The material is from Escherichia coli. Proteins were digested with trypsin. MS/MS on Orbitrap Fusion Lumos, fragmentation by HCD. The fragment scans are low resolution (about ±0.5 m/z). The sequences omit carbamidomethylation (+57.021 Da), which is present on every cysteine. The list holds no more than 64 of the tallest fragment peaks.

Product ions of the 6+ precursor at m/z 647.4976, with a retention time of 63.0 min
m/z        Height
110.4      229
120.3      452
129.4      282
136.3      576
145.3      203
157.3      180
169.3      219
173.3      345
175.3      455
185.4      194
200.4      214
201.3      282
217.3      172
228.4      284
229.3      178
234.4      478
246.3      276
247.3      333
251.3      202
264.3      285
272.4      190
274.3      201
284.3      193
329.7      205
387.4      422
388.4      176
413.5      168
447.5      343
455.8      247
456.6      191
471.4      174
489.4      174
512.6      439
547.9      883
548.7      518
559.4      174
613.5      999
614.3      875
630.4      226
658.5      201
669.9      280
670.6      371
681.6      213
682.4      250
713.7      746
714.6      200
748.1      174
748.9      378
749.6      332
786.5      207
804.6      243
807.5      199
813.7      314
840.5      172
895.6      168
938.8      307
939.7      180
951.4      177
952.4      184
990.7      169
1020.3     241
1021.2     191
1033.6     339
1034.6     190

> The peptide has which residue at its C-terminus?
Arginine [R].

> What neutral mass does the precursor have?
3878.942 Da, i.e. (m/z − 1.00728) × 6.

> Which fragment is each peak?
175.3,y1 +R
658.5,y5
329.7,y5 2+
455.8,y7 2+ +HD
512.6,y8 2+ +L
547.9,y9 2+ +A
613.5,y10 2+ +M
669.9,y11 2+ +L
713.7,y12 2+ +S
748.9,y13 2+ +A
813.7,y14 2+ +E
938.8,y16 2+ +SY
786.5,b7-H2O
387.4,y3 or y6 2+
136.3,imm(Y)

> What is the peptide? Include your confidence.
QYITALNIIHYMHDKYSYEASLMALHDRDVIR (near certain)

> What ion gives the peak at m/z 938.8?
m/z 938.8 corresponds to y16 2+, i.e. the last 16 residues (SYEASLMALHDRDVIR), charge 2+.